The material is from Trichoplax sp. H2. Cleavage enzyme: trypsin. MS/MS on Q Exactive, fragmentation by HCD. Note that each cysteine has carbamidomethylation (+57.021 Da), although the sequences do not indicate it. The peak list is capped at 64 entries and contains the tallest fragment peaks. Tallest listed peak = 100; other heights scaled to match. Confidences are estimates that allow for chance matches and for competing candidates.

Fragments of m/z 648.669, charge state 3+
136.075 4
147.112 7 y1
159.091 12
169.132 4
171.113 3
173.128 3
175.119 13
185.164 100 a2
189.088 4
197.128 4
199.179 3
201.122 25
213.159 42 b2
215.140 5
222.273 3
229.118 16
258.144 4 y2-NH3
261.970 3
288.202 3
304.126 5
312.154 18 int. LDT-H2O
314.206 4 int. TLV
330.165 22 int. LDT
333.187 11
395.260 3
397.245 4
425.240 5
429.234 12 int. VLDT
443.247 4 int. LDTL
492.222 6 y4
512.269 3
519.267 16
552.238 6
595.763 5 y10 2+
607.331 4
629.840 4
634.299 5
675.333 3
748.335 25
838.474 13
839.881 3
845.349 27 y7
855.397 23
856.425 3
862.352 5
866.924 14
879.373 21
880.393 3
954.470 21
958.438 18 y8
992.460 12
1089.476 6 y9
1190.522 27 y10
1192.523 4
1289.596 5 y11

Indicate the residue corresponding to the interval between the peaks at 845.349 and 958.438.
Gap 113.089: leucine or isoleucine (L/I), residue mass 113.084.

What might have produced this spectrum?
* IVLDTLVTMISEHCGQK, 0.99

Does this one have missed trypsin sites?
No missed cleavages.

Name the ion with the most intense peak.
It is a2 at m/z 185.164: the first 2 residues (IV), charge 1+, minus CO.